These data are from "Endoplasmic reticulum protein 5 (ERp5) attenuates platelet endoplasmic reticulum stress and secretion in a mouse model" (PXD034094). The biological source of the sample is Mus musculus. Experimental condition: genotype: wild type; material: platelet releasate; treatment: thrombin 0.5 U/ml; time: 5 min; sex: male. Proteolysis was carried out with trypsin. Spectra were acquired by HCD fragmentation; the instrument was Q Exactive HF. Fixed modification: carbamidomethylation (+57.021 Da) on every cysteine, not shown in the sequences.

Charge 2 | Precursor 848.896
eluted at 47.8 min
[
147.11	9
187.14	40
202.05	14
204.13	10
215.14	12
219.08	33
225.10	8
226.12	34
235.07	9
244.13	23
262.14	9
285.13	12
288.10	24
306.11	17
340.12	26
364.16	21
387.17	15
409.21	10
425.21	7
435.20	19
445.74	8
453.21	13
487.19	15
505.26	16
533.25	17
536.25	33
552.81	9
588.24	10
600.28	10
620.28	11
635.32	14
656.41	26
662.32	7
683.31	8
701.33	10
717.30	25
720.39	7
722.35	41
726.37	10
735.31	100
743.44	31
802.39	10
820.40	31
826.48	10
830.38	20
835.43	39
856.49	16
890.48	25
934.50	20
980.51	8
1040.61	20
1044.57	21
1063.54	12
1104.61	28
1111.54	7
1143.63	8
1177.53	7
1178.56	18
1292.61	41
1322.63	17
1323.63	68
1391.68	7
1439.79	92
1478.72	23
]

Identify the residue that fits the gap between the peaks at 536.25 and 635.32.
The separation is 99.07, consistent with valine (V) at residue mass 99.07.

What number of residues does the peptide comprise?
16 residues long.

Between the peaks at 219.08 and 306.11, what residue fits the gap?
The residue matching the gap of 87.03 is serine (S), residue mass 87.03.

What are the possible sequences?
AM[Oxidation]SVNDEVLSVTACGK (very strong, 99%)

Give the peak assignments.
722.35 y7; 1292.61 y12; 835.43 y8; 536.25 y5; 219.08 b2; 288.10 b3-H2O; 1478.72 y14; 364.16 y3; 934.50 y9; 435.20 y4; 1178.56 y11; 306.11 b3; 387.17 b4-H2O; 635.32 y6; 1063.54 y10; 204.13 y2; 147.11 y1; 1391.68 y13